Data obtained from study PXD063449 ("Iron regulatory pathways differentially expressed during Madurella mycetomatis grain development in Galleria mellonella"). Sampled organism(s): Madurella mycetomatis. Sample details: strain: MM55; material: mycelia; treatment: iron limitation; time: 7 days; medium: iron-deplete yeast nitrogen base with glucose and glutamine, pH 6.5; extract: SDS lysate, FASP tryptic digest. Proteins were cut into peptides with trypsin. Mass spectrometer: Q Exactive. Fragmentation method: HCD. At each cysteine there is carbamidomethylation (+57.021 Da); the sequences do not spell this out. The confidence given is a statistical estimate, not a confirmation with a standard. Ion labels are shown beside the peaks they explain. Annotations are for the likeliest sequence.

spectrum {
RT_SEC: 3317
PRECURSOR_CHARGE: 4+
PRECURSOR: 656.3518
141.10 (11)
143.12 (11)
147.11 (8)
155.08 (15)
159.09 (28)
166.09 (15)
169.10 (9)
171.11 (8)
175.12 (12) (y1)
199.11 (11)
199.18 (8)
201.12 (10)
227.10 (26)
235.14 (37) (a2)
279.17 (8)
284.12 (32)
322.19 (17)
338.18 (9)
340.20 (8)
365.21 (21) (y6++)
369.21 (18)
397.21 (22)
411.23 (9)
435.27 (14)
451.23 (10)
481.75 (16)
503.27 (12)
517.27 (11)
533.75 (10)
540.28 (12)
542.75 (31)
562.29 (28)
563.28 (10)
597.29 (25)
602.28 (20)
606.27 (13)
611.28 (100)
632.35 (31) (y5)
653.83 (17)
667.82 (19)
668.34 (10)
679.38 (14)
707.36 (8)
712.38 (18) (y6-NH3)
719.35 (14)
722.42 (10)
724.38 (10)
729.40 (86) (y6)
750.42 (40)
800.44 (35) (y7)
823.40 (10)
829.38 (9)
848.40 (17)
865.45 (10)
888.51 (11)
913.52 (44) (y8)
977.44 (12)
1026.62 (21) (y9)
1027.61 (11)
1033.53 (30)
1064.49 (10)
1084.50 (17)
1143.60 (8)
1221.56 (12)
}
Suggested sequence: VYPGTGSADGIRGDHIIIAPPFNVR (highly likely, 90%)
Modifications: none
Precursor mass error: +2.5 ppm
Cleavages seen: 6 of 24
Taxon: Madurella mycetomatis
Observed mass: 2621.378 Da
Termini: one end was not made by the enzyme
Residues whose order the peaks leave open: V1-I16, P21-V24